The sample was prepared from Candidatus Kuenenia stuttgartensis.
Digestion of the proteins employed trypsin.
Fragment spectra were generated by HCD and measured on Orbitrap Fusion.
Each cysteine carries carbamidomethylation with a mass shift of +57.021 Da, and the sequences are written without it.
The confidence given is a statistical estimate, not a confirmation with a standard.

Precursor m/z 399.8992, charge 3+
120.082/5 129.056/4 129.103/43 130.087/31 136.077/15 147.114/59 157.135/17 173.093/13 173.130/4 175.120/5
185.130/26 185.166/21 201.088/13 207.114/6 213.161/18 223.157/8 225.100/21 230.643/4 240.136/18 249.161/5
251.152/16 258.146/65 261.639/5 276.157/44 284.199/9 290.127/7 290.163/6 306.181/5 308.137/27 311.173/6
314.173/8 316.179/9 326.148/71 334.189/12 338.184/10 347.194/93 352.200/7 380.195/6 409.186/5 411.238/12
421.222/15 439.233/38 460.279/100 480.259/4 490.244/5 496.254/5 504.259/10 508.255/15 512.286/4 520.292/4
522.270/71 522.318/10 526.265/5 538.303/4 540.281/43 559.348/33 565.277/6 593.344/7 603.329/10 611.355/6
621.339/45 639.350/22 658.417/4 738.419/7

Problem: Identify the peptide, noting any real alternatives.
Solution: TSHITVVLAEK (near certain)

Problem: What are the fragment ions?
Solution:
129.103: y1-18
130.087: y1-17
147.114: y1
157.135: int. LA-28
173.093: int. AE-28
185.130: int. LA
185.166: int. VL-28
201.088: int. AE
213.161: int. VL
223.157: int. HI-28
225.100: int. SH
230.643: y4^2
251.152: int. HI
258.146: y2-18
261.639: b5-18^2
276.157: y2
284.199: int. VLA
308.137: b3-18
311.173: b6-18^2
314.173: int. LAE
326.148: b3
334.189: int. HIT-18
338.184: int. SHI
347.194: y3
352.200: int. HIT
411.238: a4
421.222: b4-18
439.233: b4
460.279: y4
512.286: a5
522.270: b5-18
540.281: b5
559.348: y5
611.355: a6
621.339: b6-18
639.350: b6
658.417: y6
738.419: b7